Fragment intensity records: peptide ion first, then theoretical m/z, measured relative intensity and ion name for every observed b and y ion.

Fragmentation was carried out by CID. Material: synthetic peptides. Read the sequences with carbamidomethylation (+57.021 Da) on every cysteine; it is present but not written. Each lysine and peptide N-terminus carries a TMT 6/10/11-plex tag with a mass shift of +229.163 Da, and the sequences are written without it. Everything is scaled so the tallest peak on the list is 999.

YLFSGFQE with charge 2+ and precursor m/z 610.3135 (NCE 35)
276.119 480 y2
393.234 52 b1
423.187 143 y3
480.209 117 y4
506.318 182 b2
567.241 441 y5
653.386 584 b3
714.309 104 y6
740.418 389 b4
797.440 973 b5
827.393 39 y7
944.508 999 b6
1072.567 363 b7

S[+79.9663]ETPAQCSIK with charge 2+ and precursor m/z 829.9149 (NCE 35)
376.276 420 y1
397.169 130 b1
489.360 120 y2
516.789 50 y7^2
526.211 80 b2
567.313 10 y8^2
576.392 160 y3
627.259 110 b3
724.312 20 b4
736.422 320 y4
795.349 110 b5
864.481 140 y5
923.407 120 b6
935.518 80 y6
1032.571 999 y7
1083.438 30 b7
1133.619 250 y8
1262.661 170 y9
1283.554 60 b9

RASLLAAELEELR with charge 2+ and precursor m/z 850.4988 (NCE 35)
288.203 555 y2
386.271 222 b1
417.246 222 y3
521.316 444 b8^2
546.288 222 y4
577.858 333 b9^2
642.380 666 b10^2
659.372 777 y5
706.901 999 b11^2
763.443 444 b12^2
770.509 222 b5
788.415 222 y6
859.452 111 y7
912.583 222 b7
930.489 222 y8
1041.625 999 b8
1043.573 222 y9
1154.709 222 b9
1243.689 222 y11
1283.752 555 b10
1314.726 666 y12
1412.795 888 b11
1525.879 555 b12

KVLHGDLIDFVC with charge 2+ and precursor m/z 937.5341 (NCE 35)
554.848 320 b6^2
587.428 50 b1
611.390 190 b7^2
667.932 140 b8^2
686.497 50 b2
725.445 999 b9^2
766.380 10 y6
798.979 430 b10^2
799.581 310 b3
848.514 579 b11^2
881.407 10 y7
993.661 10 b5
1075.488 20 y9
1108.688 80 b6
1188.572 10 y10
1221.772 20 b7
1334.856 20 b8
1449.883 20 b9

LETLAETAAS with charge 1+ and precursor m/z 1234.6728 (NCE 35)
472.297 34 b2
573.345 45 b3
686.429 90 b4
757.466 123 b5
886.508 213 b6
987.556 157 b7
1058.593 213 b8
1129.630 999 b9

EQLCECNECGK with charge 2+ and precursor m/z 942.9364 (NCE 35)
359.213 330 b1
376.276 220 y1
433.297 250 y2
487.271 689 b2
593.328 669 y3
600.355 480 b3
722.370 240 y4
760.386 450 b4
763.834 30 y10^2
836.413 370 y5
889.429 859 b5
996.444 879 y6
1049.459 230 b6
1125.487 360 y7
1163.502 260 b7
1285.517 999 y8
1292.545 440 b8
1398.601 450 y9
1452.576 180 b9
1509.597 380 b10
1526.660 280 y10

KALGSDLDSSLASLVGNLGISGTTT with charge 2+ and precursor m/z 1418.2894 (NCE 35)
466.214 10 y5
579.298 10 y6
587.428 120 b1
636.320 30 y7
658.465 90 b2
749.404 60 y8
771.549 130 b3
808.967 200 b12^2
828.571 60 b4
852.483 170 b13^2
863.447 20 y9
909.025 180 b14^2
915.603 60 b5
920.468 90 y10
958.559 330 b15^2
987.070 110 b16^2
1019.537 50 y11
1030.630 649 b6
1044.091 270 b17^2
1100.633 300 b18^2
1129.144 360 b19^2
1132.621 30 y12
1143.714 120 b7
1185.686 230 b20^2
1219.653 100 y13
1229.202 190 b21^2
1257.713 110 b22^2
1258.741 999 b8
1290.690 50 y14
1308.236 80 b23^2
1345.773 80 b9
1358.760 100 b24^2
1432.805 70 b10
1545.889 230 b11
1577.838 50 y17
1616.926 450 b12
1703.958 150 b13
1805.949 30 y19
1817.042 250 b14
1916.110 619 b15
1973.132 100 b16

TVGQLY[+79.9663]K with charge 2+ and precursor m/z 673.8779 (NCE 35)
331.218 400 b1
376.276 569 y1
430.286 839 b2
459.238 40 y5^2
487.308 250 b3
508.773 30 y6^2
615.366 539 b4
619.305 310 y2
728.450 220 b5
732.389 350 y3
917.469 999 y5
971.480 180 b6
1016.538 400 y6

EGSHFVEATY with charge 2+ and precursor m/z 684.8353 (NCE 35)
283.129 50 y2
359.213 10 b1
394.200 180 b5^2
443.735 210 b6^2
483.209 30 y4
503.266 30 b3
508.256 629 b7^2
543.775 999 b8^2
582.277 20 y5
594.298 569 b9^2
640.325 110 b4
729.345 10 y6
787.394 130 b5
886.462 220 b6
1015.505 70 b7
1086.542 50 b8

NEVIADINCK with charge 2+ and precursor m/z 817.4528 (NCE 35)
344.213 140 b1
376.276 90 y1
473.256 609 b2
536.306 160 y2
572.324 579 b3
650.349 280 y3
685.408 430 b4
756.445 220 b5
763.433 999 y4
871.472 919 b6
878.460 330 y5
949.497 589 y6
984.556 140 b7
1062.582 519 y7
1098.599 80 b8
1161.650 270 y8
1258.630 30 b9
1290.693 90 y9